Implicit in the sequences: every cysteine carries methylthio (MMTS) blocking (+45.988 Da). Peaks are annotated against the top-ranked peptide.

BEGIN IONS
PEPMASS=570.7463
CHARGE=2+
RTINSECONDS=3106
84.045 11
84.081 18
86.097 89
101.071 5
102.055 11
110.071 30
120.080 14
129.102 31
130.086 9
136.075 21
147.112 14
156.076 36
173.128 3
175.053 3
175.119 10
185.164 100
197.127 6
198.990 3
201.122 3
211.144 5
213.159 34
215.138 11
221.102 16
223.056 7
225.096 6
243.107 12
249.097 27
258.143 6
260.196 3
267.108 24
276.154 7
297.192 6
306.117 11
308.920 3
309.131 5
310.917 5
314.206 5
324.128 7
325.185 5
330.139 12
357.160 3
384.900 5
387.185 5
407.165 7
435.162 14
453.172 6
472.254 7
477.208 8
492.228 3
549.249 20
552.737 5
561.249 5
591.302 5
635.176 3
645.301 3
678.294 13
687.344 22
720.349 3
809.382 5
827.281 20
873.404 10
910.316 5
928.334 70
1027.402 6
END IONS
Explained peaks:
84.045 E-H2O immonium
84.081 K-NH3 immonium
86.097 L/I immonium
102.055 E immonium
129.102 y1-H2O
130.086 y1-NH3
147.112 y1
173.128 internal VT-CO
185.164 a2
201.122 internal VT
213.159 b2
258.143 y2-H2O
276.154 y2
314.206 b3
387.185 y3-H2O
492.228 y4
549.249 y5
678.294 y6
827.281 y7
910.316 y8-H2O
928.334 y8
1027.402 y9
Call: LVTCEGSEEK (0.90)
Mods: only the fixed ones
Molecular formula: C45H77N11O19S2
Error: -5.1 ppm
Taxon: Saccharomyces cerevisiae
Residues whose order the peaks leave open: S7-E8

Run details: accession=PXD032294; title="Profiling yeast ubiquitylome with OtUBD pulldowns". Origin (species): Saccharomyces cerevisiae. Sample conditions: material: whole cell lysate, affinity pulldown eluate; medium: YPD; time: mid-exponential phase. The sample was digested using trypsin. Acquired on Q Exactive.